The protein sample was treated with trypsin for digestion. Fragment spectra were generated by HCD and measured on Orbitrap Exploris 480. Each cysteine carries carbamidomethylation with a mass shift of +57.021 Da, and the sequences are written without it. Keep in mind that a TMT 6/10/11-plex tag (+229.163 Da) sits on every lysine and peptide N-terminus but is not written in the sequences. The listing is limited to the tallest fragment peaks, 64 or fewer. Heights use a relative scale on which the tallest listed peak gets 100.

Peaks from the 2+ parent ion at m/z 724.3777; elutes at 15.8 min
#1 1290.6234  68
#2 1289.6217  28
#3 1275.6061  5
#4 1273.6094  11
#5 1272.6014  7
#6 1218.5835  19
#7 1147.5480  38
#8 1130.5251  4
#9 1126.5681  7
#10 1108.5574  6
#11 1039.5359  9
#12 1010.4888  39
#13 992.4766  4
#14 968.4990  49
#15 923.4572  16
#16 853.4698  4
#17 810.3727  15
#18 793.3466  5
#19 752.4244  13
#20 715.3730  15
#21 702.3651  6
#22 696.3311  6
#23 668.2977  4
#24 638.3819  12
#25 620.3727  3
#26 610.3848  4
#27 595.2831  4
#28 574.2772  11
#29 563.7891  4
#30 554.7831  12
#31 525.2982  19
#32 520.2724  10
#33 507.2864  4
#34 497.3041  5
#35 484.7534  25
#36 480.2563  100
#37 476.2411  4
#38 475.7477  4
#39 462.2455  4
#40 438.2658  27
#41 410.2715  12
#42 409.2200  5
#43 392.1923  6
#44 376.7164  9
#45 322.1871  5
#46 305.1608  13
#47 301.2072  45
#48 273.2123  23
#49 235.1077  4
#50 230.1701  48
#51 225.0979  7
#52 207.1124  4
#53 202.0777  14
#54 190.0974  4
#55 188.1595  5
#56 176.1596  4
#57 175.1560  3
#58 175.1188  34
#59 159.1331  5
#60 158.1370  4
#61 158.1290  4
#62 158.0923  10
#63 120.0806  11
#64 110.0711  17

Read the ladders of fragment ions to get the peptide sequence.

The 2+ precursor ion, m/z 724.3777, has neutral mass 1446.741 Da.

y series from the C-terminal end, starting value H2O + H+ (19.018):
y1 175.1188: +156.1010 = R
y2 322.1871: +147.0683 = F
y3 409.2200: +87.0329 = S
y4 480.2563: +71.0363 = A
y5 595.2831: +115.0268 = D
y6 696.3311: +101.0480 = T
y7 810.3727: +114.0416 = N
y8 923.4572: +113.0845 = L/I
y9 1010.4888: +87.0316 = S
y10 1147.5480: +137.0592 = H
Gap from the last y ion to MH+: 300.20 = A with the terminal +229.16

b fragments, read from the N-terminus, starting with one proton (1.007):
b1 301.2072: +300.1999 = A with the terminal +229.16
b2 438.2658: +137.0586 = H
b3 525.2982: +87.0324 = S
b4 638.3819: +113.0837 = L/I
b5 752.4244: +114.0425 = N
b6 853.4698: +101.0454 = T
b7 968.4990: +115.0292 = D
b8 1039.5359: +71.0369 = A
b9 1126.5681: +87.0322 = S
From the end of the b ladder to the whole peptide (MH+, less water): 303.17 = a gap, perhaps F + R

Peptide match AHSLNTDASFR; calc. mass 1446.742 Da. The mass differences alone cannot distinguish L from I.

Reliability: high, 99%
Peak assignments: 480.2563 = y4, 968.4990 = b7, 230.1701 = intact tag, 301.2072 = b1, 1010.4888 = y9, 1147.5480 = y10, 175.1188 = y1, 438.2658 = b2, 484.7534 = b7²⁺, 273.2123 = a1, 525.2982 = b3, 110.0711 = imm H, 923.4572 = y8, 715.3730 = precursor-H2O²⁺, 810.3727 = y7, 305.1608 = y2-NH3, 752.4244 = b5, 638.3819 = b4, 410.2715 = a2, 554.7831 = b9-H2O²⁺, 574.2772 = y10²⁺, 120.0806 = imm F, 158.0923 = y1-NH3, 520.2724 = b8²⁺, 1039.5359 = b8, 376.7164 = b5²⁺, 225.0979 = int. HS, 1126.5681 = b9, 1108.5574 = b9-H2O, 696.3311 = y6, 392.1923 = y3-NH3, 409.2200 = y3, 793.3466 = y7-NH3, 322.1871 = y2, 497.3041 = a3, 853.4698 = b6, 207.1124 = int. SF-CO, 595.2831 = y5, 507.2864 = b3-H2O, 563.7891 = b9²⁺, 476.2411 = b7-NH3²⁺, 610.3848 = a4, 1130.5251 = y10-NH3, 475.7477 = b7-H2O²⁺, 462.2455 = y4-H2O, 235.1077 = int. SF, 992.4766 = y9-H2O, 620.3727 = b4-H2O